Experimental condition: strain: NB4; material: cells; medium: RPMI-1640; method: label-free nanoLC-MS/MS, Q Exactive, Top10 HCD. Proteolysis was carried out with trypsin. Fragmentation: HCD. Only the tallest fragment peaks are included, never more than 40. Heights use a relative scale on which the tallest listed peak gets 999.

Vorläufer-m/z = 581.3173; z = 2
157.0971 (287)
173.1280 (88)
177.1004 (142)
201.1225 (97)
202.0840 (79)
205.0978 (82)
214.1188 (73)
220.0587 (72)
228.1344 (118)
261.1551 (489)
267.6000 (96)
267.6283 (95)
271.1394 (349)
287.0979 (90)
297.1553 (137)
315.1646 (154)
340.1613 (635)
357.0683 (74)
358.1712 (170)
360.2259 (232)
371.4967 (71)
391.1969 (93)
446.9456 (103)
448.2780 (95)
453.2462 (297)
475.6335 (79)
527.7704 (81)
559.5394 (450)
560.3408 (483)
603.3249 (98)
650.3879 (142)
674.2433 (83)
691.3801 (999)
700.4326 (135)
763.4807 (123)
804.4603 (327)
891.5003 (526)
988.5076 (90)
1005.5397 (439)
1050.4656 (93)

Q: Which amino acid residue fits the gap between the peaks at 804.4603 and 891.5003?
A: gap=87.0400; residue=serine (S); residue mass=87.0320

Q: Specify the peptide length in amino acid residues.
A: The peptide is 10 residues long.

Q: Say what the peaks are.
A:
157.0971  b1
173.1280  int. SL-CO
201.1225  int. SL
202.0840  int. NS
214.1188  int. VN
261.1551  y2
271.1394  b2
297.1553  int. NSL-H2O
315.1646  int. NSL
340.1613  b3-H2O
358.1712  b3
360.2259  y3
453.2462  b4-H2O
560.3408  y5
691.3801  y6
804.4603  y7
891.5003  y8
988.5076  y9-NH3
1005.5397  y9

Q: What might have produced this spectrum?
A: [Carbamyl]-LNSLMSLVNK
Match confidence: near certain

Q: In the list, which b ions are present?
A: b1, b2 and b3.

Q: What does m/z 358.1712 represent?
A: The ion b3 gives the peak at m/z 358.1712; it corresponds to the first 3 residues (LNS), charge 1+.

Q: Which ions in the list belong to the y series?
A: y2, y3, y5, y6, y7, y8 and y9.

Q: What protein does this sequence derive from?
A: 26S proteasome non-ATPase regulatory subunit 12 (PSMD12, O00232), residues 432 to 441.